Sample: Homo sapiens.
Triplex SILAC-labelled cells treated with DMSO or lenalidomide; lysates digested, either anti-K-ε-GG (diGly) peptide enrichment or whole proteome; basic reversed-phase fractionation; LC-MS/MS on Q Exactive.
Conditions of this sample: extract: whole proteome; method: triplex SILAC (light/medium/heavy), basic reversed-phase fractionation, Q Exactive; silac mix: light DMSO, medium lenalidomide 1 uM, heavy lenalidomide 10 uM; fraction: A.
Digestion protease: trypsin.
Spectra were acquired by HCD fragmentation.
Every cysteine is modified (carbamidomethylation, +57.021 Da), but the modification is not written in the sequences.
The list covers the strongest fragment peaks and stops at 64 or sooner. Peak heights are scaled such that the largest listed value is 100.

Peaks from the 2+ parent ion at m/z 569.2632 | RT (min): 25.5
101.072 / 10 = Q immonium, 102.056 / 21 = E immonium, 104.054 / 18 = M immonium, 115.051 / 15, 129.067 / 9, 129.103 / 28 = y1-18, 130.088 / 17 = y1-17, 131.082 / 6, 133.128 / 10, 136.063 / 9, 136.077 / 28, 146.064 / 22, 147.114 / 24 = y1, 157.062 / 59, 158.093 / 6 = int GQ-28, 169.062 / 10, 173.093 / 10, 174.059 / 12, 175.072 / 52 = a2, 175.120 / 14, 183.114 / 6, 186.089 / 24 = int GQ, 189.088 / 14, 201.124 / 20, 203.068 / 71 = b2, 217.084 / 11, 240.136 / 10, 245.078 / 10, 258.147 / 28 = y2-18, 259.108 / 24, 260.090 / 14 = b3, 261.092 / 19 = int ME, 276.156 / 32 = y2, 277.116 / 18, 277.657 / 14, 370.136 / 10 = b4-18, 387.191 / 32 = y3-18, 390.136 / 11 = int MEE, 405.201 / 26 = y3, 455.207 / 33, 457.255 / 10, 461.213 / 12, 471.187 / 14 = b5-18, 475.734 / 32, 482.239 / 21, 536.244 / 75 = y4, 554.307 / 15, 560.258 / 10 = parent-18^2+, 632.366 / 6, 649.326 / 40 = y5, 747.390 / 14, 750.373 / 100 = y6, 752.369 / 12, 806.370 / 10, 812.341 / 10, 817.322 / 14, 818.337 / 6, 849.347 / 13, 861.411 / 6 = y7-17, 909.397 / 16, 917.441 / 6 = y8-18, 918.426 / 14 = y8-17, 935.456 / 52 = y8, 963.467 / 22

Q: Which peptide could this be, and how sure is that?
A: SN(deam)GQTIMEEK (confidence 99%)

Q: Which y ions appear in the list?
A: y1, y2, y3, y4, y5, y6 and y8.